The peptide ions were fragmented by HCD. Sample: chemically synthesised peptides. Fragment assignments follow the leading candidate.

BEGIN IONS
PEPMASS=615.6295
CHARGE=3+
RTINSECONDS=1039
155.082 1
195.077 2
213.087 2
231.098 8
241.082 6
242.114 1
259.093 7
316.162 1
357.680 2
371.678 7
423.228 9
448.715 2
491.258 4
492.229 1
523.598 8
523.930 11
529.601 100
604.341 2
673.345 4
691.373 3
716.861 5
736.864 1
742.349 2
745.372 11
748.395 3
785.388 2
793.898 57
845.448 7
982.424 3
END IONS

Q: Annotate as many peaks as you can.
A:
491.258  y4
604.341  y5 +L
691.373  y6 +S
748.395  y7 +G
845.448  y8 +P
423.228  y8++
673.345  y12++
716.861  y13++ +S
745.372  y14++ +G
793.898  y15++ +P
529.601  y15+++
259.093  b2 +EE
736.864  y14-NH3++
785.388  y15-NH3++
241.082  b2-H2O
982.424  b9-H2O
231.098  a2
155.082  PG internal
242.114  PGS internal

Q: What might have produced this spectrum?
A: EEPGSSREQPGSLSQTR
Match confidence: 99%